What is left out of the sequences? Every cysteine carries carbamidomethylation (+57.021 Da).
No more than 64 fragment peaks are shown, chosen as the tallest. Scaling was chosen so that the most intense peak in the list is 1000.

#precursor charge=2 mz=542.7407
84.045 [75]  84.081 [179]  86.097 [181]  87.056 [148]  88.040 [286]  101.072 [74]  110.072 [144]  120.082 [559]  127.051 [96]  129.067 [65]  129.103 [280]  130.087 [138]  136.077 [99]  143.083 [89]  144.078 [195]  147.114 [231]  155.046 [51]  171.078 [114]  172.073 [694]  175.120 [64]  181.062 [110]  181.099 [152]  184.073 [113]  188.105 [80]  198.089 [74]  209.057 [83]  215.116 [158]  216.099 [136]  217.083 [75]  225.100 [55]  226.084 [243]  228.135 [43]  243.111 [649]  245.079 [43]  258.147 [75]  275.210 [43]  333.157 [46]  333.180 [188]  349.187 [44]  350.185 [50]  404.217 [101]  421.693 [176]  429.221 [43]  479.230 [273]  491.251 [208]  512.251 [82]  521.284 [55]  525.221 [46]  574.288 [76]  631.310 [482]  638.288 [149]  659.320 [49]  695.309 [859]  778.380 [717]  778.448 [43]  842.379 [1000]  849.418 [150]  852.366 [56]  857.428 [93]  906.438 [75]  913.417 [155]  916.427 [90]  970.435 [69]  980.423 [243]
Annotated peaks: y1 at 147.114, y3 at 333.180, y4 at 404.217, y5 at 491.251, y6 at 638.288, y7 at 695.309, y8 at 842.379, y8++ at 421.693, y9 at 913.417, y10 at 970.435, b2 at 172.073, b3 at 243.111, y1-H2O at 129.103, y1-NH3 at 130.087, y2-H2O at 258.147, y6-CH4SO at 574.288, y7-CH4SO at 631.310, y8-CH4SO at 778.380, y9-CH4SO at 849.418, y10-CH4SO at 906.438, b2-NH3 at 155.046, b3-H2O at 225.100, b3-NH3 at 226.084, a1 at 87.056, a2 at 144.078, a3 at 215.116, internal-GA-CO at 101.072, internal-GA at 129.067, internal-SAG-H2O at 198.089, internal-SAG at 216.099, internal-GAFG at 333.157, Imm-E-H2O at 84.045, Imm-K-NH3 at 84.081, Imm-F at 120.082
ID: NGAFGM[+15.9949]SAGEK
Assignment confidence: 0.99
Lower-ranked matches: nothing close
PTMs: oxidation on M6
Calculated mass: 1083.4655 Da
Precursor mass error: +1.2 ppm
Matched intensity: 74%
Bond coverage: 9 of 10
Order taken from the database: G9-E10

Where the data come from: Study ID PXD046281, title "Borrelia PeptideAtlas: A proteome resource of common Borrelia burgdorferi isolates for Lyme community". Sample organism: Borreliella burgdorferi. Sample conditions: run type: fraction series; strain: B31-5A4; extract: total proteome, high pH reversed-phase fractionation; fraction: fraction 13.